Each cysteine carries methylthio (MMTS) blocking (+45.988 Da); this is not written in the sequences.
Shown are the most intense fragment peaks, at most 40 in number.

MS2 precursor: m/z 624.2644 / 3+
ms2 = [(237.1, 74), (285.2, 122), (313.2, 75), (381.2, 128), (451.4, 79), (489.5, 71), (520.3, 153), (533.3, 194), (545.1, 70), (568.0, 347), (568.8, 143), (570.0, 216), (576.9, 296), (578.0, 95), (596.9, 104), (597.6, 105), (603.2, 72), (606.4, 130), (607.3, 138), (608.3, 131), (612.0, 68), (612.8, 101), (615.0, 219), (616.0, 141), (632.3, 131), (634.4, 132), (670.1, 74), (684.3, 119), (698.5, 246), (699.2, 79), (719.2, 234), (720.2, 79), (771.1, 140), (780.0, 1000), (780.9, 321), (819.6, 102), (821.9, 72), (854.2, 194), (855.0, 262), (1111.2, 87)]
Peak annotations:
533.3 → y5
632.3 → y6 +V
381.2 → y7²⁺ +K
576.9 → y10²⁺ +QCD
634.4 → y11²⁺ +D
698.5 → y12²⁺ +K
780.0 → y13²⁺ +Y
520.3 → y13³⁺
313.2 → b2 +YC
719.2 → b5 +YKD
1111.2 → b8 +QCD
670.1 → b10²⁺ +KV
819.6 → b13²⁺ +EAV
568.0 → y10-H2O²⁺
489.5 → b7-H2O²⁺
720.2 → b5 13C
Suggested sequence: YCYKDQCDKVEAVSK
Confidence in the match: very strong, 99%
Modifications: only the fixed ones | Calculated monoisotopic mass: 1869.7769 Da | Intensity explained: 51% | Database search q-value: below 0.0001 | Neutral mass: 1869.771 Da

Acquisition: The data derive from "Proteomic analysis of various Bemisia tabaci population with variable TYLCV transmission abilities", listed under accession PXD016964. This sample is of Bemisia tabaci origin. Sample details: material: whole adult insects; medium: cotton seedlings. Digestion: trypsin. Measured on LTQ Orbitrap Velos. Expect fragment mass errors of up to 0.5 m/z.